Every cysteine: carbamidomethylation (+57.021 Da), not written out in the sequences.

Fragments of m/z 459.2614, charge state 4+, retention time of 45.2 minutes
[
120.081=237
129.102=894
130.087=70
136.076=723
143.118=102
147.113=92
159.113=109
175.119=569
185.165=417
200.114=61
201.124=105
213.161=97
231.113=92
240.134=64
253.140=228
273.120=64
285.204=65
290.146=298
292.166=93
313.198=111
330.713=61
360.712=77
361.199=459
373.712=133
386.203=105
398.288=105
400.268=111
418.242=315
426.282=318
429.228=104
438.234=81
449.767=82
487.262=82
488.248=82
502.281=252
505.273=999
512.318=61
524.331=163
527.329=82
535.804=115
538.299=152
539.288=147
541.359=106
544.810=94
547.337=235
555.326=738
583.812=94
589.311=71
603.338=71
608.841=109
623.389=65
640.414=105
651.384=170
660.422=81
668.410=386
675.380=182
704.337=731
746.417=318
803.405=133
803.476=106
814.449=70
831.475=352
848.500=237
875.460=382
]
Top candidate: (carb)-RLIELYKEAGISKDR [99%]
Precursor error: +3.1 ppm | Bond coverage: 14 of 14 | Measured neutral mass: 1833.016 Da | Order taken from the database: none
What each peak is: 136.076: Y immonium, 175.119: y1, 200.114: b1, 201.124: IS internal, 253.140: y4++, 273.120: y2-NH3, 285.204: a2, 290.146: y2, 292.166: YK internal, 313.198: b2, 373.712: y7++, 386.203: KEAG internal, 398.288: a3, 418.242: y3, 426.282: b3, 429.228: y8-H2O++, 438.234: y8++, 487.262: y4-H2O, 488.248: y4-NH3, 502.281: y9++, 505.273: y4, 527.329: a4, 535.804: b8-H2O++, 538.299: b4-NH3, 544.810: b8++, 555.326: b4, 583.812: y10++, 608.841: b10++, 640.414: a5, 651.384: b5-NH3, 668.410: b5, 675.380: y6, 746.417: y7, 803.476: a6, 814.449: b6-NH3, 831.475: b6, 875.460: y8

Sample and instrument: Derived from Homo sapiens. The sample: clinical group: histologically normal; time: adult; material: natural killer cells; extract: basic reversed-phase peptide fractionation; method: basic reversed-phase fractionation, LTQ Orbitrap Elite; fraction: 20. For digestion, trypsin was used. Fragmentation method: HCD.